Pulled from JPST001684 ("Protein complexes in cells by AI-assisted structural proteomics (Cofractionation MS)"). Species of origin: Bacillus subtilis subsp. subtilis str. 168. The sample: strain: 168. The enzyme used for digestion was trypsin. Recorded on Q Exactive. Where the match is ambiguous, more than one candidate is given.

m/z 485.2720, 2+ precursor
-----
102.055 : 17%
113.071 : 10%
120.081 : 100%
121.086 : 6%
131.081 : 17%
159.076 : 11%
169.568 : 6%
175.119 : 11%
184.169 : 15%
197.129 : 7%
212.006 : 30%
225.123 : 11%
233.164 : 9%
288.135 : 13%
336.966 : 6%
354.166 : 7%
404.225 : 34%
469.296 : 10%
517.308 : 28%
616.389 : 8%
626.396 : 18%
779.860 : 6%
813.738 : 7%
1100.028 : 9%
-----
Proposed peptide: [Gln->pyro-Glu]-QIEVIGTAR
Match probability: 99%
Modifications: cyclisation to pyroglutamate on the N-terminus
Chemical formula: C42H72N12O14
Theoretical neutral mass: 968.5291 Da
Error: +0.4 ppm
Explained intensity: 29%
Species: Bacillus subtilis
Neutral mass: 968.529 Da
Order not fixed by the main ion series: Q1-I2, G6-A8
Ions assigned: 102.055 -> Imm-E, 175.119 -> y1, 197.129 -> a2, 225.123 -> b2, 354.166 -> b3, 404.225 -> y4, 517.308 -> y5